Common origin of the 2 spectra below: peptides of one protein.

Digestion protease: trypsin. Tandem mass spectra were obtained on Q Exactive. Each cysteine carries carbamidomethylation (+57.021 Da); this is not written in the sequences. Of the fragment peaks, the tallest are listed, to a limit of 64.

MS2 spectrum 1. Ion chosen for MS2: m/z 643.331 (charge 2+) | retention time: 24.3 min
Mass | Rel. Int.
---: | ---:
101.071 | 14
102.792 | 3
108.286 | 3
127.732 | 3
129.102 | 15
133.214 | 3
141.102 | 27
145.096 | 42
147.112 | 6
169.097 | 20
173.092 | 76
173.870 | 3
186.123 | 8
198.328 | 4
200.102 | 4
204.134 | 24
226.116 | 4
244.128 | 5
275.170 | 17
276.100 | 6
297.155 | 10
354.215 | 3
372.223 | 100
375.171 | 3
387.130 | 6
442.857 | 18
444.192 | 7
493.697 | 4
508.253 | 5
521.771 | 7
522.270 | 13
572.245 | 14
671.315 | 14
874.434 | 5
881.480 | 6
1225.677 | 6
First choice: TAAPAQM(+15.99)QVPAGK, 0.99
Assignments: y1 +K at 147.112 | y2 +G at 204.134 | y3 +A at 275.170 | y4 +P at 372.223 | y8 at 874.434 | y10(2+) +PA at 521.771 | b2 +TA at 173.092 | b3 +A at 244.128 | y1-H2O at 129.102 | y2-H2O at 186.123 | y4-H2O at 354.215 | y9-CH4SO at 881.480 | b3-H2O at 226.116 | b6-H2O at 522.270 | a2 at 145.096 | internal AP-CO at 141.102 | internal AP at 169.097 | internal AQ at 200.102 | internal QM(+15.99) at 276.100 | internal PAQ at 297.155 | internal M(+15.99)QV at 375.171 | internal PAQM(+15.99) at 444.192 | internal PAQM(+15.99)Q at 572.245 | internal PAQM(+15.99)QV at 671.315 | Imm-Q at 101.071

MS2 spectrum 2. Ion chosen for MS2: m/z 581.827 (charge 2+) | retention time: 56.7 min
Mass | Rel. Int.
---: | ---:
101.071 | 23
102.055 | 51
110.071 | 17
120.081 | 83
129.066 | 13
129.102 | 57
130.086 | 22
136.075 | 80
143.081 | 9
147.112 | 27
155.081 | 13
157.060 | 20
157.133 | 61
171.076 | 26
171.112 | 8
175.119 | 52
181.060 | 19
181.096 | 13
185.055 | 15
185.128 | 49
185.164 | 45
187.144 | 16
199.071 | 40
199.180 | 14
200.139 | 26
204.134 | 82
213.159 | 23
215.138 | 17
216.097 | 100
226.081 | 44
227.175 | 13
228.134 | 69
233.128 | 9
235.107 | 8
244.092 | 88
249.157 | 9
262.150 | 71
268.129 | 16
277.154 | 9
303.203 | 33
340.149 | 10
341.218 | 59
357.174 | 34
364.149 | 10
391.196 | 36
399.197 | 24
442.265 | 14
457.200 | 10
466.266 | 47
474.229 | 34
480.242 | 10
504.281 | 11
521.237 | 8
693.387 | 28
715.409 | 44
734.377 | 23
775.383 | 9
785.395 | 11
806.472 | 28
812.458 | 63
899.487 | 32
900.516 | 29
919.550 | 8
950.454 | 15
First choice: NELLNIYVGK, 0.99
Assignments: y1 +K at 147.112 | y2 +G at 204.134 | y3 +V at 303.203 | y4 +Y at 466.266 | y6 +NI at 693.387 | y7 +L at 806.472 | y8 +L at 919.550 | b2 +NE at 244.092 | b3 +L at 357.174 | y1-H2O at 129.102 | y1-NH3 at 130.086 | b2-H2O at 226.081 | b3-NH3 at 340.149 | a2 at 216.097 | internal LLN at 341.218 | internal NIY at 391.196 | internal LNIY at 504.281 | Imm-E at 102.055 | Imm-Y at 136.075

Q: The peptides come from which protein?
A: Uncharacterized protein (HMPREF9195_01617, A0AA87NTY4, Treponema medium).

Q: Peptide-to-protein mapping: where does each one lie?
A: NELLNIYVGK (132-141), TAAPAQMQVPAGK (219-231).

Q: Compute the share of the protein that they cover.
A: Covered residues: 23/340 (7%).